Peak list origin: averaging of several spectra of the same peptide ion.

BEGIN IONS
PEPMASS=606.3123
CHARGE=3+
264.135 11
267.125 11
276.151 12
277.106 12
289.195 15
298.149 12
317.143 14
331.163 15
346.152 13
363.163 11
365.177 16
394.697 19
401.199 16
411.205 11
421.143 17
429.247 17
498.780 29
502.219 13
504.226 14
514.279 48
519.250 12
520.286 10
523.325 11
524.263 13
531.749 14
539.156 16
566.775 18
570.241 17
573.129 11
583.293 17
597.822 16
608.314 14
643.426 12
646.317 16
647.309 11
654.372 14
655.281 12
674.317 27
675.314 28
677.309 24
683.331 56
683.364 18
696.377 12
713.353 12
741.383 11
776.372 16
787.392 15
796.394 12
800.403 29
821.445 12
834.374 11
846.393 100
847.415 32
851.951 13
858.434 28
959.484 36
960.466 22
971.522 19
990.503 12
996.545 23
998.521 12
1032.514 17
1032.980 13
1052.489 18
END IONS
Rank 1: LSELAC[+57.0215]LALYLMYEK (prob. 99%)
Mods: carbamidomethylation on C6 | Formula: C83H133N17O24S2 | Calculated mass: 1815.9151 Da | Order not shown by the fragments: L1-A5, M12-Y13, E14-K15
Interpreted peaks: 846.393 y6, 683.331 y5, 514.279 b5, 959.484 y7, 800.403 y13-NH3 2+, 858.434 b8, 674.317 b6, 971.522 b9, 570.241 y4, 646.317 a6, 401.199 int(SELA), 787.392 b7, 277.106 y4-NH3 2+, 276.151 y2, 647.309 a6 M+1

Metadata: The sample material stems from Zea mays. Fragment ions were generated by CID.